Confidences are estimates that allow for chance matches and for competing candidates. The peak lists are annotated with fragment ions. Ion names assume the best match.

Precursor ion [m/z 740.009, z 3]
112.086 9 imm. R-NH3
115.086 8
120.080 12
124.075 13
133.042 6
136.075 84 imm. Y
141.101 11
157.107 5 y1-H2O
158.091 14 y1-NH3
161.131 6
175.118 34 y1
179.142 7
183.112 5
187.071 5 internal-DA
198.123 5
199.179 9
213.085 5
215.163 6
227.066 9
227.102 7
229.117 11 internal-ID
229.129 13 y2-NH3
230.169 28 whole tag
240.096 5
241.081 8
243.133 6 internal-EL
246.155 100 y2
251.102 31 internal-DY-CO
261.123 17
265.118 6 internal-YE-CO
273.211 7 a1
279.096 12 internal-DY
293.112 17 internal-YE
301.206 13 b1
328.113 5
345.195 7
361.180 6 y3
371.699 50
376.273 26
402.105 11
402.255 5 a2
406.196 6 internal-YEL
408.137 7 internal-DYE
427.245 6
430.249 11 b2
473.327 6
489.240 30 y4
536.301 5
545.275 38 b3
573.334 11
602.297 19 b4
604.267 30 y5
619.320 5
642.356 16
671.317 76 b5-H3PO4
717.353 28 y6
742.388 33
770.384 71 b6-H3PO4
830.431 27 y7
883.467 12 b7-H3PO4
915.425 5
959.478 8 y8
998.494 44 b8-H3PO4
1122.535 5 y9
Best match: (tmt)-AEDGS(ph)VIDYELIDQDAR (prob. 0.99)
Elemental formula: C88[13C]4H146N22[15N]O38P | Share of listed intensity explained: 72% | Bonds covered: 13 of 16 | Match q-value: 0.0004 | Source protein: Annexin A2 (ANXA2, P07355) | Protein positions: 180-196 | Organism: Homo sapiens

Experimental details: The sample was taken from Homo sapiens. Sample details: strain: KKU-100; material: biliary tract cancer cells; extract: IMAC phosphopeptide enrichment. Digested with trypsin. Spectra were acquired on Q Exactive.